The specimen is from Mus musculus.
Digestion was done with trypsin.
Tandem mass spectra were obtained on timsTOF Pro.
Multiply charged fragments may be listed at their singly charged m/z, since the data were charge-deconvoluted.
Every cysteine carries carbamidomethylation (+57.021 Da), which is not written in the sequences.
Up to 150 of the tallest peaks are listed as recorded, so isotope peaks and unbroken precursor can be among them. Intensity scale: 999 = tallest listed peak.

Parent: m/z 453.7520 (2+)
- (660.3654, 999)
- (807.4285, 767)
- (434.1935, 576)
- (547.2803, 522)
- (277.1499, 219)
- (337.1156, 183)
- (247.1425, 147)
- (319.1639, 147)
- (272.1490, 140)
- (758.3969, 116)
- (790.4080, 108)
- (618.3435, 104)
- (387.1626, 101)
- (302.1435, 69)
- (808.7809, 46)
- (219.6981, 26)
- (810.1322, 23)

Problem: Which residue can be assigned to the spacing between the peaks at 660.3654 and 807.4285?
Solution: Between the peaks lies a gap of 147.0631, matching phenylalanine (F), for which the residue mass is 147.0684.

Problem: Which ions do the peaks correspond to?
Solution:
m/z 434.1935: y4
m/z 547.2803: y5 +I
m/z 660.3654: y6 +L
m/z 807.4285: y7 +F
m/z 247.1425: b2 +VF
m/z 302.1435: y3-NH3
m/z 790.4080: y7-NH3

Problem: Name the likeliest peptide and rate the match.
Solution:
  VFLIDGSR (0.99)

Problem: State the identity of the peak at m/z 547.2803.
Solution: Ion: y5. m/z: 547.2803. Corresponds to the last 5 residues (IDGSR), charge 1+.

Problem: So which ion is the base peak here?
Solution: The ion observed at m/z 660.3654 is y6. It represents the last 6 residues (LIDGSR), charge 1+.